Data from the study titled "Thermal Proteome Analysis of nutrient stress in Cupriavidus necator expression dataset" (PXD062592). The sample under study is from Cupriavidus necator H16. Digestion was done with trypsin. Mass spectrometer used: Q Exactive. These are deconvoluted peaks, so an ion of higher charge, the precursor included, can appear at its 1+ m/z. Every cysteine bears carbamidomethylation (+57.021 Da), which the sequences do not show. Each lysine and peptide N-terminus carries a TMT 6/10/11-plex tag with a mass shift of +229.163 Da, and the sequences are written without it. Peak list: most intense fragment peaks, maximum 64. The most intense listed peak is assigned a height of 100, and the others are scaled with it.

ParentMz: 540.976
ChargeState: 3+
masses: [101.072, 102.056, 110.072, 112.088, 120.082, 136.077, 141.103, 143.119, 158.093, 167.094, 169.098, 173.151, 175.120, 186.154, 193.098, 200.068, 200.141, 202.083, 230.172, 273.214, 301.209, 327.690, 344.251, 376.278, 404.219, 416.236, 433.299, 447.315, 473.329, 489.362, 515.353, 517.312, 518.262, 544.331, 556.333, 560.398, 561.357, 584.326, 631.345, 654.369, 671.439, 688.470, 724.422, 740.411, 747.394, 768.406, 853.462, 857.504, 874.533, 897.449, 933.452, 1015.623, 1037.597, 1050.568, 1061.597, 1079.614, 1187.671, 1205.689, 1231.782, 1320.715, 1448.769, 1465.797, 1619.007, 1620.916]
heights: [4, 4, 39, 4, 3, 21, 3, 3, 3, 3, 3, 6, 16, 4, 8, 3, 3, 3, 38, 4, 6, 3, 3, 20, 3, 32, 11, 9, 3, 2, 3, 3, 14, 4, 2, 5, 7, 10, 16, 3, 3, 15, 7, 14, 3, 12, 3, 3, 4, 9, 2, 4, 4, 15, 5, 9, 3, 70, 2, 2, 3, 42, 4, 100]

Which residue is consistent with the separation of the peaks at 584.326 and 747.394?
Between the peaks lies a gap of 163.068, matching tyrosine (Y), for which the residue mass is 163.063.

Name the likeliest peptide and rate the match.
ADPAYGEGVKR (very high)

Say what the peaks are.
- 1620.916: p
- 1205.689: y9
- 230.172: intact tag
- 416.236: b2
- 136.077: immonium Y
- 175.120: y1
- 688.470: y4
- 584.326: b4
- 301.209: b1
- 1037.597: y7
- 112.088: immonium R-NH3
- 273.214: a1
- 102.056: immonium E
- 874.533: y6
- 747.394: b5
- 515.353: y2-NH3
- 1187.671: y9-H2O
- 671.439: y4-NH3
- 158.093: y1-NH3
- 857.504: y6-NH3
- 933.452: b7
- 1320.715: y10
- 556.333: a4

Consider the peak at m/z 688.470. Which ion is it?
That peak, m/z 688.470, is y4: the last 4 residues (GVKR), charge 1+.

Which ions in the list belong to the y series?
y1, y4, y6, y7, y9 and y10.

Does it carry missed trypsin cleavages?
Uncut after K10; total 1.

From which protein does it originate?
Catalase (katE1, Q0K737), residues 465 to 475.